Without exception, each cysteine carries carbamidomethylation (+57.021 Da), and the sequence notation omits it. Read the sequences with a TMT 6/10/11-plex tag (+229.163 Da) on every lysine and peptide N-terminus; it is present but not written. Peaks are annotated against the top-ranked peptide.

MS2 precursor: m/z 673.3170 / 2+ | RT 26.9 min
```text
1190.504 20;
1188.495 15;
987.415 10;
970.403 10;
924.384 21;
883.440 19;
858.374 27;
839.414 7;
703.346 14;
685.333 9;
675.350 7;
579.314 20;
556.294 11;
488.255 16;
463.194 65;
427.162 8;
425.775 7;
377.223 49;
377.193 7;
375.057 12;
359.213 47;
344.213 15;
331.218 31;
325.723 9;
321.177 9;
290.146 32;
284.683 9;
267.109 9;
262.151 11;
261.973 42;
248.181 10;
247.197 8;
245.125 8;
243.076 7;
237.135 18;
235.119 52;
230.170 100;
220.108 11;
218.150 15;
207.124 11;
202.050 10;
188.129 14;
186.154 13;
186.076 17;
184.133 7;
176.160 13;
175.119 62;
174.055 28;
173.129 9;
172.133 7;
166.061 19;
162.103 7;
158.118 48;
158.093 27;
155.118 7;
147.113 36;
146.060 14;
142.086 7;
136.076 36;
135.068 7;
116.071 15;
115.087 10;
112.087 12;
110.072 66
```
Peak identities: 112.087 immonium R-NH3, 136.076 immonium Y, 158.093 y1-NH3, 175.119 y1, 230.170 tag ion, 245.125 y2-NH3, 262.151 y2, 331.218 a1, 359.213 b1, 463.194 y3-NH3, 488.255 b2, 675.350 a5, 685.333 b5-H2O, 703.346 b5, 858.374 y7, 987.415 y8
Candidate peptides:
  EEGGTYW[Dioxidation]SR [fairly confident, 90%]
Chemical formula: C55[13C]4H85N14[15N]O21
Calculated mass: 1344.6149 Da
Mass error: +3.4 ppm
Explained intensity: 37%
Bond coverage: 5 of 8

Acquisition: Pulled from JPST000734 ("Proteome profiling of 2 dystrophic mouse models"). The analysed material came from Mus musculus. Recorded for this sample: strain: C57BL/6 background; material: tibialis anterior muscle; health: mixed: healthy and Duchenne muscular dystrophy models; time: 80 weeks of age; multiplexed genotypes: wild type, mdx, mdx52 (3 mice each); fraction: IEF fraction 20. Digestion of the proteins employed trypsin. The peptide ions were fragmented by HCD; the mass spectrometer was Q Exactive.